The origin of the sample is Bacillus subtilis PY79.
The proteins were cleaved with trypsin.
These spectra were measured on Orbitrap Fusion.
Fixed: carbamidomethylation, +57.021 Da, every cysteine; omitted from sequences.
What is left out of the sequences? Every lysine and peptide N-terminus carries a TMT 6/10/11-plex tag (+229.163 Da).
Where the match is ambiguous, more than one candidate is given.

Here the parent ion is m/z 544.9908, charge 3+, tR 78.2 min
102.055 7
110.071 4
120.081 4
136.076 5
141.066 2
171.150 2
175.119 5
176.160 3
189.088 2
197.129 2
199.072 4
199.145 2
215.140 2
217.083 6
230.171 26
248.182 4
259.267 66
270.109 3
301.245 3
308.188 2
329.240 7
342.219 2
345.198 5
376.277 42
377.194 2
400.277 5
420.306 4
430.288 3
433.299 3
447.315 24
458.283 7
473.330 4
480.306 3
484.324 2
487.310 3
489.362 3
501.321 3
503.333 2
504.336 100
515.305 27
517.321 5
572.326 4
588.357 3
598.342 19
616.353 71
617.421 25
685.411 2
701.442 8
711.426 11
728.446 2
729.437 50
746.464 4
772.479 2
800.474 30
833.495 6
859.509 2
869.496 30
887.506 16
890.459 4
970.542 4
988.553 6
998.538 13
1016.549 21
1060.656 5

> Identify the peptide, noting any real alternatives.
VADTLASEIGAK [very strong, 99%]

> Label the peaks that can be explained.
376.277: y1 +K, 447.315: y2 +A, 504.336: y3 +G, 617.421: y4 +I, 746.464: y5 +E, 833.495: y6 +S, 329.240: b1 +V, 400.277: b2 +A, 515.305: b3 +D, 616.353: b4 +T, 729.437: b5 +L, 800.474: b6 +A, 887.506: b7 +S, 1016.549: b8 +E, 430.288: y2-NH3, 728.446: y5-H2O, 598.342: b4-H2O, 711.426: b5-H2O, 869.496: b7-H2O, 998.538: b8-H2O, 301.245: a1, 487.310: a3, 588.357: a4, 701.442: a5, 772.479: a6, 859.509: a7, 988.553: a8, 189.088: int(DT-CO), 197.129: int(TL-H2O), 199.072: int(DT-H2O), 215.140: int(TL), 217.083: int(DT), 102.055: E immonium, 230.171: whole tag

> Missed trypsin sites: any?
Missed cleavages: none.

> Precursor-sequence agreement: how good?
The mass error is +0.4 ppm, as the calculated m/z is 544.9906.

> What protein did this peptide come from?
High-affinity zinc uptake system protein ZnuA (znuA, O34966), residues 268 to 279.